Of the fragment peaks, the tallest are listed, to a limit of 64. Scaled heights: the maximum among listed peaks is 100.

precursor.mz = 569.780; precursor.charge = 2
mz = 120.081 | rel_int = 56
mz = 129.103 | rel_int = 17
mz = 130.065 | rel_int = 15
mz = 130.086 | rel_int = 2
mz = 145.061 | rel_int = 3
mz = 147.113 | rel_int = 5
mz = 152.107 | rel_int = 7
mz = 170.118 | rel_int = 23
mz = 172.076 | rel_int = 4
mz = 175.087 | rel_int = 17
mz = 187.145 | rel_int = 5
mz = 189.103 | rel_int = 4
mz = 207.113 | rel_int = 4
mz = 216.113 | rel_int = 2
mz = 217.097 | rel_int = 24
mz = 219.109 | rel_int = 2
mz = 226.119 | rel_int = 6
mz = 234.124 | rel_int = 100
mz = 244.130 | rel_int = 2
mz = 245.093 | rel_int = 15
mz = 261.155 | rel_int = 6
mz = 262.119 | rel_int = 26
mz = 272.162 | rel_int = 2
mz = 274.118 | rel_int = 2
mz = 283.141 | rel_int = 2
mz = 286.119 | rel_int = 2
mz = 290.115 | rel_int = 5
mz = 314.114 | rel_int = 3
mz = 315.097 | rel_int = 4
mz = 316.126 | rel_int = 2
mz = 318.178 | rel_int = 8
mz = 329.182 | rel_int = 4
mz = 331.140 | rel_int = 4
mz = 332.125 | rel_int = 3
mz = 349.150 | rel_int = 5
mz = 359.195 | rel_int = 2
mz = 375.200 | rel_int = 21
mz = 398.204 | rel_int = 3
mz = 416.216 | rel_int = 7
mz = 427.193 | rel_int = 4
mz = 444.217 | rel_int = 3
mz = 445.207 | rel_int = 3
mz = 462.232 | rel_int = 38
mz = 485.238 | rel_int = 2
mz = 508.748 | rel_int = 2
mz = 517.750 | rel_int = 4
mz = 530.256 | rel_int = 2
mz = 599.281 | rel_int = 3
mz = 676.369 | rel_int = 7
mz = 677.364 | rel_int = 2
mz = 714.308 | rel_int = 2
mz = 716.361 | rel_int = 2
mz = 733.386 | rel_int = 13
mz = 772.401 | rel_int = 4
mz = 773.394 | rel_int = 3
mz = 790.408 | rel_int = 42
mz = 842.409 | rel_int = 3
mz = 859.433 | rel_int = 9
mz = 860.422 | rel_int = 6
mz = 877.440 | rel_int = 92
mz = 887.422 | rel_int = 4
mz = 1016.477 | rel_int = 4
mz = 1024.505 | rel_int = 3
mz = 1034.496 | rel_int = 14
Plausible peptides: {"NFSGGK(+86.04)SGGNK": "90%"}
Matched intensity: 73%; Bonds covered: 10 of 10; Protein: Calcium/calmodulin-dependent protein kinase type II subunit alpha (Camk2a, P11798); Residues: 312-322; Taxon: Mus musculus; Neutral mass: 1137.545 Da; Order not fixed by the main ion series: none
Fragment matches:
120.081	immonium F
129.103	y1-H2O
130.086	y1-NH3
145.061	int(SG)
147.113	y1
234.124	a2
244.130	y2-NH3
245.093	b2-NH3
261.155	y2
262.119	b2
272.162	int(GK(+86.04))
316.126	int(SGGN)
318.178	y3
329.182	int(GGK(+86.04))
331.140	b3-H2O
332.125	b3-NH3
349.150	b3
359.195	int(GK(+86.04)S)
375.200	y4
416.216	int(SGGK(+86.04))
444.217	y5-H2O
445.207	y5-NH3
462.232	y5
676.369	y6
716.361	y7-NH3
733.386	y7
772.401	y8-H2O
790.408	y8
859.433	y9-H2O
877.440	y9
1024.505	y10

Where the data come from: The sample was sourced from Mus musculus. The protease used was trypsin. Mass spectrometer: Q Exactive Plus. Fragmentation method: HCD.